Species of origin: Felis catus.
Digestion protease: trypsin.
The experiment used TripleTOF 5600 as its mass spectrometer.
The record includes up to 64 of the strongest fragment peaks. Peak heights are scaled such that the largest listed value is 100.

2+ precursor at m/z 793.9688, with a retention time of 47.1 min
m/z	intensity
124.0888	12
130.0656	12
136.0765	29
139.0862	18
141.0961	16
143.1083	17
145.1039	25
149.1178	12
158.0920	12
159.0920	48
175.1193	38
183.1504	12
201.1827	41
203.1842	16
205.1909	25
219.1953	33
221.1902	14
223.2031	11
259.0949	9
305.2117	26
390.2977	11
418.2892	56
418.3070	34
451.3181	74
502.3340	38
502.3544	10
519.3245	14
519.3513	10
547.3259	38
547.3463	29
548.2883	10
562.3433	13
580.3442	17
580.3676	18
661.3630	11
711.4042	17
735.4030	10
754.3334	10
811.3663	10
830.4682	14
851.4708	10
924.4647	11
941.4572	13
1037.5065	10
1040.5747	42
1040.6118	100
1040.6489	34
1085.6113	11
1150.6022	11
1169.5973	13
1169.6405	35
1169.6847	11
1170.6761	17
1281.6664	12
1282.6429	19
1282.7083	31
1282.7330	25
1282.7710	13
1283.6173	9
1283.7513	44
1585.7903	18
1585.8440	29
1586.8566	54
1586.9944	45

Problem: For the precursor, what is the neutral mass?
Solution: 1585.923 Da, where the mass equals 2 times (m/z − 1.00728).

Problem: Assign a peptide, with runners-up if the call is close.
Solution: [iTRAQ8plex]-LEPLVNDLTLR
Est. probability: 0.99

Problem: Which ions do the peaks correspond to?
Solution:
| m/z | ion |
|---|---|
| 158.0920 | y1-NH3 |
| 175.1193 | y1 |
| 305.2117 | whole tag |
| 390.2977 | a1 |
| 418.2892 | b1 |
| 502.3340 | y4 |
| 519.3513 | a2 |
| 547.3463 | b2 |
| 830.4682 | y7 |
| 1040.6118 | y9 |
| 1085.6113 | b7 |
| 1169.6405 | y10 |
| 1282.7083 | b9-NH3 |

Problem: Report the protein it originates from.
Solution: IKBKB interacting protein (IKBIP, A0ABI7Z5H7), residues 367 to 377.

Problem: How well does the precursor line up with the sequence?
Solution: -7.3 ppm, based on a calculated m/z of 793.9746.